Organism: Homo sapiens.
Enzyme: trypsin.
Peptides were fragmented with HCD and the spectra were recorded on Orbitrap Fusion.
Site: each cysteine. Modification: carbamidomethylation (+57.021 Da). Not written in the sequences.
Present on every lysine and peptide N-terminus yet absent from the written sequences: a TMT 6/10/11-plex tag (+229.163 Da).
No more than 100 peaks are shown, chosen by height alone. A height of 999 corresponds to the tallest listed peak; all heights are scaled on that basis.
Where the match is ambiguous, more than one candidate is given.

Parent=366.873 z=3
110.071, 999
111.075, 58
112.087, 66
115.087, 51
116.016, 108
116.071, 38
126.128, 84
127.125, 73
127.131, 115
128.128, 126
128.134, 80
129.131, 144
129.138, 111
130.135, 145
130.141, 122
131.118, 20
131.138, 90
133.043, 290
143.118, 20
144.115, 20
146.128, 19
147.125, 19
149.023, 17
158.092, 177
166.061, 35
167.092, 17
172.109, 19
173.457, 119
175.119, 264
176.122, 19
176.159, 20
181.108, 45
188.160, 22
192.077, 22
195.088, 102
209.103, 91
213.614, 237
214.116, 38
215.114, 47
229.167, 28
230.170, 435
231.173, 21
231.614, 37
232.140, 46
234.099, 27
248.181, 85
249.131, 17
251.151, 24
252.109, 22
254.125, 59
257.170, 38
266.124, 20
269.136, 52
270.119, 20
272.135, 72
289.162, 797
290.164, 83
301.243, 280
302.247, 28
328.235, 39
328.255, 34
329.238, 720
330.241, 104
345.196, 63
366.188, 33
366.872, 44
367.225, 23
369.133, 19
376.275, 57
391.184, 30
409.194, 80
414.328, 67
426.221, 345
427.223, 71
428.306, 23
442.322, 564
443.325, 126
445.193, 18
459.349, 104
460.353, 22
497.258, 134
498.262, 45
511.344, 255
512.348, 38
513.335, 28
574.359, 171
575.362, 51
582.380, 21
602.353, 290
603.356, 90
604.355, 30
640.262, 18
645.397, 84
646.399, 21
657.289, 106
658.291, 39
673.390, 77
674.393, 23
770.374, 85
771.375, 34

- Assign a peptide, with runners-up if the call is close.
  VLCAHGGR [99%]

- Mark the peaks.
  175.119 [y_1], 232.140 [y_2], 289.162 [y_3], 426.221 [y_4], 213.614 [y_4²⁺], 497.258 [y_5], 249.131 [y_5²⁺], 657.289 [y_6], 770.374 [y_7], 329.238 [b_1], 442.322 [b_2], 602.353 [b_3], 673.390 [b_4], 158.092 [y_1-NH3], 215.114 [y_2-NH3], 272.135 [y_3-NH3], 409.194 [y_4-NH3], 640.262 [y_6-NH3], 301.243 [a_1], 414.328 [a_2], 574.359 [a_3], 645.397 [a_4], 366.872 [prec³⁺], 167.092 [HG-CO internal], 181.108 [AH-CO internal], 195.088 [HG internal], 209.103 [AH internal], 252.109 [HGG internal], 266.124 [AHG internal], 369.133 [CAH internal], 110.071 [Imm-H], 112.087 [Imm-R-NH3], 133.043 [Imm-C(cam)], 230.170 [cleaved tag], 126.128 [reporter ion], 127.125 [reporter ion], 127.131 [reporter ion], 128.128 [reporter ion], 128.134 [reporter ion], 129.131 [reporter ion], 129.138 [reporter ion], 130.135 [reporter ion], 130.141 [reporter ion], 131.138 [reporter ion], 111.075 [Imm-H M+1], 176.122 [y_1 M+1], 214.116 [y_4²⁺ M+1], 231.173 [cleaved tag M+1], 290.164 [y_3 M+1], 302.247 [a_1 M+1], 330.241 [b_1 M+1], 427.223 [y_4 M+1], 443.325 [b_2 M+1], 498.262 [y_5 M+1], 575.362 [a_3 M+1], 603.356 [b_3 M+1], 604.355 [b_3 M+2], 646.399 [a_4 M+1], 658.291 [y_6 M+1], 674.393 [b_4 M+1], 771.375 [y_7 M+1]

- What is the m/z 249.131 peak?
  The signal at m/z 249.131 is annotated y_5²⁺: the last 5 residues (AHGGR), charge 2+.

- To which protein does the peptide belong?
  Zinc finger CCCH-type antiviral protein 1-like (ZC3HAV1L, Q96H79), residues 13 to 20.